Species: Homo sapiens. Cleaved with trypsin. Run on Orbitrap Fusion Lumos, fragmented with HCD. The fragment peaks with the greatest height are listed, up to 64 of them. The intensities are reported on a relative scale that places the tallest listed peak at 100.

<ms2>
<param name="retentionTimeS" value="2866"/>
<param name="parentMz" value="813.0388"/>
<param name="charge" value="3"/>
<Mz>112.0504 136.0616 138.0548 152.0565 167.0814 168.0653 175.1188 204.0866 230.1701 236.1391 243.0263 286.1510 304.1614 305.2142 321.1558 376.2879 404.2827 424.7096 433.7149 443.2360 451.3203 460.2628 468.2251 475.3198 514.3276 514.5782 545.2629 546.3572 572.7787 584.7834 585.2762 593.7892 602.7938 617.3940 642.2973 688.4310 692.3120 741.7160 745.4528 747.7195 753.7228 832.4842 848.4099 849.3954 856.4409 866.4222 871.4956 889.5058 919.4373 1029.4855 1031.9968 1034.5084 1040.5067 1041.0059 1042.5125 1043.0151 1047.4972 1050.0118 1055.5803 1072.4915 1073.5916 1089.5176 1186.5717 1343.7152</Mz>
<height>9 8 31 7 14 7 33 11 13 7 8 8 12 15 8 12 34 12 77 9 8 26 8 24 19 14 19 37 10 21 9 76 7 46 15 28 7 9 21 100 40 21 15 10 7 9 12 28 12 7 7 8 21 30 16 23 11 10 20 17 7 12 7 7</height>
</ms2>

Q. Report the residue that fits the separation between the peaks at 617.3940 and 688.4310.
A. A difference of 71.0370 is observed; it matches alanine (A), residue mass 71.0371.

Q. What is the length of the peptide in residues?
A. The peptide is 21 residues long.

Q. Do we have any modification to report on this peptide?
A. Yes, it carries a TMTpro tag on the N-terminus, phosphorylation on S10 and phosphorylation on S14.

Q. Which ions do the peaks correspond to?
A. 175.1188 y1 | 286.1510 y2-18 | 304.1614 y2 | 305.2142 tag ion | 376.2879 a1 | 404.2827 b1 | 424.7096 y7-18^2+ | 433.7149 y7^2+ | 443.2360 y3-17 | 460.2628 y3 | 468.2251 y8-98^2+ | 475.3198 b2 | 545.2629 y10-98^2+ | 546.3572 b3 | 593.7892 y11-98^2+ | 617.3940 b4 | 688.4310 b5 | 692.3120 internal PGHDRE | 745.4528 b6 | 832.4842 b7 | 848.4099 y7-18 | 849.3954 y7-17 | 866.4222 y7 | 871.4956 b8-18 | 889.5058 b8 | 1055.5803 b10-98 | 1089.5176 y10-98 | 1186.5717 y11-98

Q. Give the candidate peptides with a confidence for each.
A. [TMTpro]-VAAAAGSGPS[Phospho]PPGS[Phospho]PGHDRER 0.99

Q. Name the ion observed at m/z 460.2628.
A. The signal at m/z 460.2628 corresponds to y3, namely the last 3 residues (RER), charge 1+.

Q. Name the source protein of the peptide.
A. Phosphatidylinositol 4-kinase type 2-alpha (PI4K2A, Q9BTU6), residues 38 to 58.

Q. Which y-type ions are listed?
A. y1, y2, y3 and y7.